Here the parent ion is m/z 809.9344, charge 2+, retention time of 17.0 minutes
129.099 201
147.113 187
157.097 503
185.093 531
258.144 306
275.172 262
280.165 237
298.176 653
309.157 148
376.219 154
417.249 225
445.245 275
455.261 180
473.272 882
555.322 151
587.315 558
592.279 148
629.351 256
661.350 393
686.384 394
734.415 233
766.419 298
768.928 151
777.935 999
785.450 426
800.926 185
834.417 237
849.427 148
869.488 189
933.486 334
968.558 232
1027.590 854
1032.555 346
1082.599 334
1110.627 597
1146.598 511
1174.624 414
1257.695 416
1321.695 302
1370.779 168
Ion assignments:
- y1+, 147.113
- y2+, 275.172
- y3+, 376.219
- y4+, 473.272
- y5+, 587.315
- y6+, 686.384
- y7+, 785.450
- y9+, 1027.590
- y10+, 1174.624
- y11+, 1321.695
- y11++, 661.350
- y13++, 766.419
- b2+, 185.093
- b3+, 298.176
- b4+, 445.245
- b5+, 592.279
- b7+, 834.417
- b8+, 933.486
- b9+, 1032.555
- b10+, 1146.598
- y2-NH3+, 258.144
- y4-H2O+, 455.261
- y10-CH4SO+, 1110.627
- y11-CH4SO+, 1257.695
- y11-CH4SO++, 629.351
- y12-CH4SO+, 1370.779
- y13-CH4SO++, 734.415
- b3-H2O+, 280.165
- b8-CH4SO+, 869.488
- b9-CH4SO+, 968.558
- b10-CH4SO+, 1082.599
- a2+, 157.097
- a4+, 417.249
- parent-CH4SO++, 777.935
- parent-H2O++, 800.926
Peptide: SPLFM[+15.9949]GK[+57.0215]VVNPTQK
Match confidence: likely, 75%
Measured neutral mass: 1617.854 Da

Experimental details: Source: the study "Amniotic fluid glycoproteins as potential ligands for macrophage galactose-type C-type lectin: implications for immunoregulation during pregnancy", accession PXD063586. The sample is from Homo sapiens. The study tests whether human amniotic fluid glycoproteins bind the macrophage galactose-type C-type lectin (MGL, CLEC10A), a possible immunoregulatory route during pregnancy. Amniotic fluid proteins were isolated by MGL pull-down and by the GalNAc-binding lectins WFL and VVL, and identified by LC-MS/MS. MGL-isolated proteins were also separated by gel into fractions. Sample details: material: amniotic fluid. Proteins were digested with trypsin. What were the spectra measured on? Orbitrap Exploris 480.